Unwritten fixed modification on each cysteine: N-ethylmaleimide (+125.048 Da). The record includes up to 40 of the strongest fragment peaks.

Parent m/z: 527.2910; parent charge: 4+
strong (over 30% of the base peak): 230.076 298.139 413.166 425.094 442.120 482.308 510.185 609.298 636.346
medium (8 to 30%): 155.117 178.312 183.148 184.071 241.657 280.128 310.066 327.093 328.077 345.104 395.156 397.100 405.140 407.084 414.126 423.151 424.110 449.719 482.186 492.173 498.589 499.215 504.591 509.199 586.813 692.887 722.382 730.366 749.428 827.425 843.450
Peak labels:
482.308  y4
241.657  y4 2+
586.813  y10 2+
636.346  y11 2+ +V
692.887  y12 2+ +L
749.428  y13 2+ +L
609.298  b6
722.382  b7 +L
504.591  b14 3+
Peptide: HGTAIELLVDHTHSIPIPR
Certainty: 90%
Other possibilities: none close
Elemental formula: C94H152N28O27
Backbone bonds with an ion: 6 of 18
Order not shown by the fragments: H1-E6, D10-S14, P16-R19

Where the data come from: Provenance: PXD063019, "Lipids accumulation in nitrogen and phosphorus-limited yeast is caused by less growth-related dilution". The study's record names Yarrowia lipolytica and Rhodotorula toruloides. The sample: strain: IFO0880; material: cells; method: label-free data-dependent acquisition, Orbitrap Fusion Lumos. The proteins underwent trypsin digestion. The data were collected using HCD fragmentation.